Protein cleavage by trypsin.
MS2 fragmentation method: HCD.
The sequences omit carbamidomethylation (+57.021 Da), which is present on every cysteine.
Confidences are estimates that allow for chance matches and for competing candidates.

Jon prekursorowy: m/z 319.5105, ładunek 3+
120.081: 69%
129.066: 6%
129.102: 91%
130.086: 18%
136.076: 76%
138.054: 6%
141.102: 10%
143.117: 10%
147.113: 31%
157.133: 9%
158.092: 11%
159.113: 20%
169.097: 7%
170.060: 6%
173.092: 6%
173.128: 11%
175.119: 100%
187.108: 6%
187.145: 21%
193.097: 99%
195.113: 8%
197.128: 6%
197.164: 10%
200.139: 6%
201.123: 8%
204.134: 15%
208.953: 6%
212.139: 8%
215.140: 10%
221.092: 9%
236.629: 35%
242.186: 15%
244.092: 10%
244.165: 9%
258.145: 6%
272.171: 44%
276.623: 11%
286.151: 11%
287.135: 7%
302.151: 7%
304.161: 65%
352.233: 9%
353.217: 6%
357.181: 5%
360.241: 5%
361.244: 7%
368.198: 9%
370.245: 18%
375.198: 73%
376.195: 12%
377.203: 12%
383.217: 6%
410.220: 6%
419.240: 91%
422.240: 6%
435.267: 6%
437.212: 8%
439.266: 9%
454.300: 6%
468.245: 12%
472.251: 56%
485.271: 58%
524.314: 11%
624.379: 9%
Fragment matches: 158.092 (y_1-NH3), 175.119 (y_1), 236.629 (y_4^2), 242.186 (b_2), 286.151 (y_2-H2O), 287.135 (y_2-NH3), 304.161 (y_2), 352.233 (b_3-H2O), 353.217 (b_3-NH3), 370.245 (b_3), 375.198 (y_3), 468.245 (b_4-NH3), 472.251 (y_4), 485.271 (b_4)
Candidate peptides:
1) KIQDPAER - high, 99%
Chemical formula: C40H69N13O14; Precursor error: +1.0 ppm; Explained intensity: 35%; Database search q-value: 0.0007; Observed mass: 955.510 Da; Order not shown by the fragments: K1-I2